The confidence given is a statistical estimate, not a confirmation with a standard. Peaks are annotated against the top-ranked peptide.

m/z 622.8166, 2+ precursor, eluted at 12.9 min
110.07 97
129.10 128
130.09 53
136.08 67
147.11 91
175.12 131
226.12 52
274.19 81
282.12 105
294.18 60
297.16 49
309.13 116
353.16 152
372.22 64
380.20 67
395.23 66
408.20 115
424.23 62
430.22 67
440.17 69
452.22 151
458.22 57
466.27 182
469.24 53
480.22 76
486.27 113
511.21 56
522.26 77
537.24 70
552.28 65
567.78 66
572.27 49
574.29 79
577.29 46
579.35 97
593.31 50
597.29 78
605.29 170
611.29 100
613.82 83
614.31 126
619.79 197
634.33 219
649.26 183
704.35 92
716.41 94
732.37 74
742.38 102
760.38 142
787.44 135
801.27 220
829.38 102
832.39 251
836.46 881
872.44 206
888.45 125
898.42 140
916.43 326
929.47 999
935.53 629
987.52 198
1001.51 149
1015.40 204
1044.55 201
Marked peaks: y(1) at 147.11 | y(2) at 294.18 | y(3) at 395.23 | y(4) at 466.27 | y(5) at 579.35 | y(6) at 716.41 | y(7) at 787.44 | y(9) at 987.52 | y(1)-H2O at 129.10 | y(1)-NH3 at 130.09 | b(5)-H2O at 511.21 | b(6)-NH3 at 649.26 | b(8)-H2O at 832.39 | precursor-H2O++ at 613.82 | precursor-NH3++ at 614.31 | imm(H) at 110.07
First choice: QEAEAHLATFK
Estimated confidence: firm, 99%
Alternative assignments: none close
Mods: none
Chemical formula: C55H85N15O18
Calculated monoisotopic mass: 1243.6197 Da
Error: -0.8 ppm
Share of listed intensity explained: 20%
Cleavages seen: 8 of 10
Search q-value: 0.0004
Protein: Importin N-terminal domain-containing protein (PPAR00522_LOCUS17982, A0A7S0VBW1)
Residues: 27-37
Order taken from the database: Q1-E2, A3-E4
Further peaks fit a co-eluting peptide: GGGHVSQVYALR (2+), giving y(1) at 175.12 | b(4) at 309.13 | b(5) at 408.20 | y(7) at 836.46 | y(8) at 935.53

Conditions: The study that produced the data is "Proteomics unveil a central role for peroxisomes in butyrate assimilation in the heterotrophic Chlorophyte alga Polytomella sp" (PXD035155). The biological source of the sample is Polytomella sp. SAG 198.80. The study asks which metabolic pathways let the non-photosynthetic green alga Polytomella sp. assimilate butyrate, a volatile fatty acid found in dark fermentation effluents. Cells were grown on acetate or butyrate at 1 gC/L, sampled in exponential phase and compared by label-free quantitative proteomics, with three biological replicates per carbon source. Sample conditions: strain: SAG 198.80; material: cells; medium: HBP medium with butyrate (1 gC/L); time: exponential growth phase. Protease used: trypsin. The mass spectrometer was Q Exactive HF.